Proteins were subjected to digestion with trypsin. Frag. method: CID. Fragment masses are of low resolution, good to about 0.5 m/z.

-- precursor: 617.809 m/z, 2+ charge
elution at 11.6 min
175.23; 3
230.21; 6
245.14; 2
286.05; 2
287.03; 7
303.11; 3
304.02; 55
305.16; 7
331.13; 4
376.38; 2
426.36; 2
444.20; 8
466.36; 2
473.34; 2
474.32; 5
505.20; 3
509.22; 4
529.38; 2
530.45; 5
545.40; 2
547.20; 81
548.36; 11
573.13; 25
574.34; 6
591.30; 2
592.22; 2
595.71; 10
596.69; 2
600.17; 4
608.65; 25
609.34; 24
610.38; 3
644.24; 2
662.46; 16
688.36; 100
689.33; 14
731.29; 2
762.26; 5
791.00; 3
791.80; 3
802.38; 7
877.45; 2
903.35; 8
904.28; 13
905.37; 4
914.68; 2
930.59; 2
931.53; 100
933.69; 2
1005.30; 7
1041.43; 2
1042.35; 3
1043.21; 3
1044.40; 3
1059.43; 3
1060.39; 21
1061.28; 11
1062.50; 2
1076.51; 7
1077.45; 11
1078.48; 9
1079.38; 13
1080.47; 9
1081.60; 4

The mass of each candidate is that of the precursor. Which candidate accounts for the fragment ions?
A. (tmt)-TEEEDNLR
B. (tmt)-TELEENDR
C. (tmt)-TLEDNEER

C, peptide (tmt)-TLEDNEER. Number of matched b and y ions: 4 for A, 6 for B and 13 for C.

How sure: confident, 99%
Peak annotations: y1 at 175.23; y2-H2O at 286.05; y2-NH3 at 287.03; a1 at 303.11; y2 at 304.02; b1 at 331.13; b2-H2O at 426.36; b2 at 444.20; a3 at 545.40; y4 at 547.20; y4 isotope at 548.36; b3 at 573.13; prec-H2O 2+ at 608.65; y5-H2O at 644.24; y5 at 662.46; b4 at 688.36; b4 isotope at 689.33; b5 at 802.38; a6 at 903.35; y7 at 904.28; y7 isotope at 905.37; b6 at 931.53; b7-H2O at 1042.35; b7 at 1060.39; b7 isotope at 1061.28